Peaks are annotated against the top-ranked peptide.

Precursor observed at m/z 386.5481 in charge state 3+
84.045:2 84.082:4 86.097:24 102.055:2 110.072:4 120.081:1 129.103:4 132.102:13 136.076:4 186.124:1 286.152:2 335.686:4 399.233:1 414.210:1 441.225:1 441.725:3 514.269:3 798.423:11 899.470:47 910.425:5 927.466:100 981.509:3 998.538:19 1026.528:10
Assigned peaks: y1 +I 132.102, b2 +RE 286.152, b3 +I 399.233, b5^2 +DR 335.686, b6 +Q 798.423, b7 +E 927.466, b8 +V 1026.528, a7 899.470, a8 998.538, int. RQE 414.210, immonium E-H2O 84.045, immonium L/I 86.097, immonium E 102.055
Peptide call: REIDRQEVI
ID confidence: near certain
PTMs: none | Elemental formula: C48H84N16O17 | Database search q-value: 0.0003 | Measured neutral mass: 1156.622 Da | Order not shown by the fragments: R1-E2, D4-R5

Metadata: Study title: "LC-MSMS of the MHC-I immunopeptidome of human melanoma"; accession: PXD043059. The sample was sourced from Homo sapiens. Sample conditions: extract: MHC class I immunoprecipitated peptides. These peptides were analyzed without prior protease digestion. Source instrument: orbitrap.